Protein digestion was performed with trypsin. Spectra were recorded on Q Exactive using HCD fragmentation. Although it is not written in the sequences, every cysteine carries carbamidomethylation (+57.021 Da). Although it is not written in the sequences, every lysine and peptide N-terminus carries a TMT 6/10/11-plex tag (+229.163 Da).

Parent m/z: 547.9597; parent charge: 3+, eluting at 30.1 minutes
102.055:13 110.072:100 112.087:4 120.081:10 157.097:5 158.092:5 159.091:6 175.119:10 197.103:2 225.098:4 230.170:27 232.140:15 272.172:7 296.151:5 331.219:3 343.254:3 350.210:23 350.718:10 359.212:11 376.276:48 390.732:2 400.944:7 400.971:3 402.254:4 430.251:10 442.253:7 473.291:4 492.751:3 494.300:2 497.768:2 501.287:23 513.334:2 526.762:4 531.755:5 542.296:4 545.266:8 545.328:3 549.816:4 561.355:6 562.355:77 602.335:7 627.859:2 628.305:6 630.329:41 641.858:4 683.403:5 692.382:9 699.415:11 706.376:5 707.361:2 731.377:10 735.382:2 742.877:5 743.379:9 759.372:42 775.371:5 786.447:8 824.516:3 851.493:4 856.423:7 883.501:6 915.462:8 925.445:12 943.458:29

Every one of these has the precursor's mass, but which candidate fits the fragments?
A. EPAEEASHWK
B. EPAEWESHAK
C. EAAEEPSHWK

C (EAAEEPSHWK). Looking at matched b and y ions, we get 8 for A, 2 for B and 14 for C.

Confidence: near certain
Fragment matches:
- imm. E, 102.055
- imm. H, 110.072
- imm. W, 159.091
- internal-SH-CO, 197.103
- internal-SH, 225.098
- intact tag, 230.170
- a1, 331.219
- y3++, 350.210
- b1, 359.212
- y1, 376.276
- a2, 402.254
- b2, 430.251
- y5++, 442.253
- a3, 473.291
- y6-H2O++, 497.768
- b3, 501.287
- b8-H2O++, 531.755
- y2-NH3, 545.328
- y2, 562.355
- a4, 602.335
- b4, 630.329
- y3, 699.415
- a5, 731.377
- b5, 759.372
- y4, 786.447
- b6, 856.423
- y5, 883.501
- a7, 915.462
- b7-H2O, 925.445
- b7, 943.458